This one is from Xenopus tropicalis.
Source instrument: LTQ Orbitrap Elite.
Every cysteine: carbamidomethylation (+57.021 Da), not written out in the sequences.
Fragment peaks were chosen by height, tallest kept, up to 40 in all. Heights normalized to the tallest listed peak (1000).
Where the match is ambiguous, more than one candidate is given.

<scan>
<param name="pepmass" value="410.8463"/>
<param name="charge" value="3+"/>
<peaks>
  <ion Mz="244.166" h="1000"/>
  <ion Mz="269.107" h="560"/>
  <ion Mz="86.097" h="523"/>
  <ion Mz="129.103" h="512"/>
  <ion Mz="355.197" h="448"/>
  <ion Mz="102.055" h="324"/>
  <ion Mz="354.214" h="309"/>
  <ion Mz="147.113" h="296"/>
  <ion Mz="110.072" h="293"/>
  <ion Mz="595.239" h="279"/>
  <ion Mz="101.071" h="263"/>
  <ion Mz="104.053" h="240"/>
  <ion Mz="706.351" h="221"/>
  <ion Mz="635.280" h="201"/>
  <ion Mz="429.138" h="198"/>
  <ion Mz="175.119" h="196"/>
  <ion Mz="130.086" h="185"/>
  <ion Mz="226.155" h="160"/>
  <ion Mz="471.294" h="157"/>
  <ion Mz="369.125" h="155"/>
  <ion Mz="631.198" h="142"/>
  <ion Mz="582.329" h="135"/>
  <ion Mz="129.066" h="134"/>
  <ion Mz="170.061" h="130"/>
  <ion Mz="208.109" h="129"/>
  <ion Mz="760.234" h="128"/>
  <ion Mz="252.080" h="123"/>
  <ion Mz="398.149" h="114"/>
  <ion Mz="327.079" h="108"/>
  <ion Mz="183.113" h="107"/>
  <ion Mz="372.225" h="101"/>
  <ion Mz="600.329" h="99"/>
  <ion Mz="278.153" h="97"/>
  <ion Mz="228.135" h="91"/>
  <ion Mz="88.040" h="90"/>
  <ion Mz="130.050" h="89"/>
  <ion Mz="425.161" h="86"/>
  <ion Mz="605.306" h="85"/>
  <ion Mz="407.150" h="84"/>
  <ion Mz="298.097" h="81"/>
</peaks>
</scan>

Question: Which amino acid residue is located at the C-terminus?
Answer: Residue: lysine (K).

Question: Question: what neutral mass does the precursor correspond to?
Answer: 1229.517 Da, calculated as (m/z − 1.00728) × 3.

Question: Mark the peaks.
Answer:
244.17	y2
269.11	b2
129.10	y1-H2O
355.20	y3-NH3
102.06	Imm-E
354.21	y3-H2O
147.11	y1
110.07	Imm-H
101.07	Imm-Q
104.05	Imm-M
429.14	b3
130.09	y1-NH3
226.16	y2-H2O
471.29	y4
631.20	b5
582.33	y5-H2O
760.23	b6
372.23	y3
228.14	internal VQ
88.04	Imm-D
298.10	internal HC

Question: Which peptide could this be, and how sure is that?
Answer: MHCSDEVQPK
Match confidence: 99%

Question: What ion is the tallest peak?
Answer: m/z 244.166 represents y2, namely the last 2 residues (PK), charge 1+.

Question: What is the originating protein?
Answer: Maternal DNA replication licensing factor mcm6 (mmcm6, Q28CM3), residues 635 to 644; it is shared, with other genes numbering 1.

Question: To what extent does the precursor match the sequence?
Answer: m/z calculated: 410.8462. Resulting error: +0.1 ppm.